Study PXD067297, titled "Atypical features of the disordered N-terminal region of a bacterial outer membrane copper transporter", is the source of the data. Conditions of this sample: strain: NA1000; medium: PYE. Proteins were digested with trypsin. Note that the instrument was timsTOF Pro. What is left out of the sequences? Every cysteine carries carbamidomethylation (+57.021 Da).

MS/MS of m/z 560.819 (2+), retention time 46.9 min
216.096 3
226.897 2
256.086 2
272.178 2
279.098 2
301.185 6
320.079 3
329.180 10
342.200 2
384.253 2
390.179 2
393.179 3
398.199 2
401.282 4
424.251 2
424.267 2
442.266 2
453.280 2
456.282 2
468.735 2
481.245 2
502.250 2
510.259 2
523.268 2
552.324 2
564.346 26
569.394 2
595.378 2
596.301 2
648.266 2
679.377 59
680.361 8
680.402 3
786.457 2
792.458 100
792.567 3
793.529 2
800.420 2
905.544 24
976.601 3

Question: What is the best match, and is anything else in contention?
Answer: SGAIIDYIIR, probability 99%

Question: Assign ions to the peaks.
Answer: y(6) at 792.458 | y(5) at 679.377 | y(4) at 564.346 | y(7) at 905.544 | b(4) at 329.180 | a(4) at 301.185 | y(3) at 401.282 | y(8) at 976.601 | b(3) at 216.096 | y(7)^2 at 453.280 | int(DY) at 279.098 | int(IID) at 342.200 | b(5)-H2O at 424.251 | b(5) at 442.266

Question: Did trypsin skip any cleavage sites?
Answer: Zero missed sites.

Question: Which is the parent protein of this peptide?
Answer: glutathione transferase (CCNA_03185, A0A0H3CBN5), residues 66 to 75.

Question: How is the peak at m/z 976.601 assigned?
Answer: The peak at m/z 976.601 belongs to y(8), i.e. the last 8 residues (AIIDYIIR), charge 1+.